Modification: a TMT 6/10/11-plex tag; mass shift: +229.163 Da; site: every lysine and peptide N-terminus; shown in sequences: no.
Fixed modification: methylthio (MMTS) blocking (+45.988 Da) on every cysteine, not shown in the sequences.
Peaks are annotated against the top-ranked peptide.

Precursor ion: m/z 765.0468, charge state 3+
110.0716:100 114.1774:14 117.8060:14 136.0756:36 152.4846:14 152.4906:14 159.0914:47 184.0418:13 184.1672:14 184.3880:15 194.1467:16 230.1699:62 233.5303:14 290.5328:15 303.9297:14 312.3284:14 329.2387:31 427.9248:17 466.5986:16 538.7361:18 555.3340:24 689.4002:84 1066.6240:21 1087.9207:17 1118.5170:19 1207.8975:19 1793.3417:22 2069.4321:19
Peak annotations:
689.4002,y4
329.2387,b1 +V
555.3340,b3 +PE
1118.5170,b7
110.0716,imm. H
136.0756,imm. Y
159.0914,imm. W
230.1699,tag ion
Proposed sequence: VPEWCLDYWHPSEK
Confidence: 0.90
Mods: only the fixed ones
Formula: C101[13C]8H155N21[15N]2O27S2
Calculated mass: 2292.1113 Da
Cleavages seen: 4 of 13
From protein: NADH dehydrogenase [ubiquinone] 1 beta subcomplex subunit 9 (NDUFB9, G1TQG1)
Position in protein: 129-142
Neutral mass: 2292.119 Da
Order not shown by the fragments: P2-E3, W4-D7, Y8-H10, P11-K14

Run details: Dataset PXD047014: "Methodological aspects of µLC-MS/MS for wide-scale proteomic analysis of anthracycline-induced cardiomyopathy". Sample species: Oryctolagus cuniculus. Conditions of this sample: strain: New Zealand White; material: left ventricular myocardium; tmt channels: daunorubicin-treated and saline control, 3 animals each. For digestion, trypsin was used. The mass spectrometer used was Q Exactive, with HCD as the fragmentation method.